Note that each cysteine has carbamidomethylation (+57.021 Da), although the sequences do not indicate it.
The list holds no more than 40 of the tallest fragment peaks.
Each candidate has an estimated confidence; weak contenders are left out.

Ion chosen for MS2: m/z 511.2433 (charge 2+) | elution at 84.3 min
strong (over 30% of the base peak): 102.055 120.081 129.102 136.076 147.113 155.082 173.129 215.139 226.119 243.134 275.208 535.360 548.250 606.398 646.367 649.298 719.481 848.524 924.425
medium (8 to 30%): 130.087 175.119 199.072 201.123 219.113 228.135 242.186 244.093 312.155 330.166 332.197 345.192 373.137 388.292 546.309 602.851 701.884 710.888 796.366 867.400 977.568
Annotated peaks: y1 +K (147.11); y5 (548.25); y6 +T (649.30); y7 +F (796.37); y8 +A (867.40); y9 +G (924.43); b2 +PG (155.08); b3 +A (226.12); y1-H2O (129.10); y1-NH3 (130.09); imm(F) (120.08)
Call: PGAFTPGCSK (confidence 99%)
Modified residues: only the fixed ones; Formula: C44H68N12O14S; Mass error: +2.1 ppm; Intensity explained: 34%; Bond coverage: 6 of 9; Organism: Mus musculus; Precursor neutral mass: 1020.472 Da; Order not shown by the fragments: P6-S9

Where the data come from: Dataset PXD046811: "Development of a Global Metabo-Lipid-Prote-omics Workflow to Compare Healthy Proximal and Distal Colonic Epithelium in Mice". Sample organism: Mus musculus. Recorded for this sample: genotype: wild type; health: healthy. The digestion used trypsin. Spectra were acquired by HCD fragmentation; the instrument was Q Exactive HF-X.